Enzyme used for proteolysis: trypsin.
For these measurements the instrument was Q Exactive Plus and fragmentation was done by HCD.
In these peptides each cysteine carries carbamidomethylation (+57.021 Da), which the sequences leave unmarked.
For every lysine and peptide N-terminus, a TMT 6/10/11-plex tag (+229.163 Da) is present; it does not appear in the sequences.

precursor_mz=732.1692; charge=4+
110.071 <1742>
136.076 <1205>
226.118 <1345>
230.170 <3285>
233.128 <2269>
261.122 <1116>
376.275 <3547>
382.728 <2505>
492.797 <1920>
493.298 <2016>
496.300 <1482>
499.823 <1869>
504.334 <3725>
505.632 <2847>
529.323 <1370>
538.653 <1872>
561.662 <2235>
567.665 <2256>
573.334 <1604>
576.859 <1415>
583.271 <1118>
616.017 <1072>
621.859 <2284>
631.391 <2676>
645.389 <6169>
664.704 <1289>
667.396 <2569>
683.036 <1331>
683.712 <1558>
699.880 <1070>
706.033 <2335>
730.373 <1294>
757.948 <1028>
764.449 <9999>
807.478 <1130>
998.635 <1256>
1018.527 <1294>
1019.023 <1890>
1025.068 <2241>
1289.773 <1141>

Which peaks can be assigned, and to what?
* 376.275 = y1+ +K
* 504.334 = y2+ +Q
* 667.396 = y3+ +Y
* 764.449 = y4+ +P
* 382.728 = y4++
* 998.635 = b5+
* 499.823 = b5++
* 576.859 = b7++ +PG
* 1289.773 = b8+ +H
* 645.389 = b8++
* 757.948 = b10++ +PQ
* 505.632 = b10+++
* 807.478 = b11++ +V
* 538.653 = b11+++
* 567.665 = b12+++ +S
* 664.704 = b14+++ +YQ
* 1025.068 = b15++ +G
* 683.712 = b15+++
* 226.118 = internal-PQ
* 233.128 = internal-PY-CO
* 261.122 = internal-PY
* 110.071 = H immonium
* 136.076 = Y immonium
* 230.170 = whole tag

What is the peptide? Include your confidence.
SKVPQPGHPQVSYQGLPYQK, 99%

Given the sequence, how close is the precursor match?
Error -0.1 ppm vs. calculated m/z 732.1693.

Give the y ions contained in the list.
y1, y2, y3 and y4.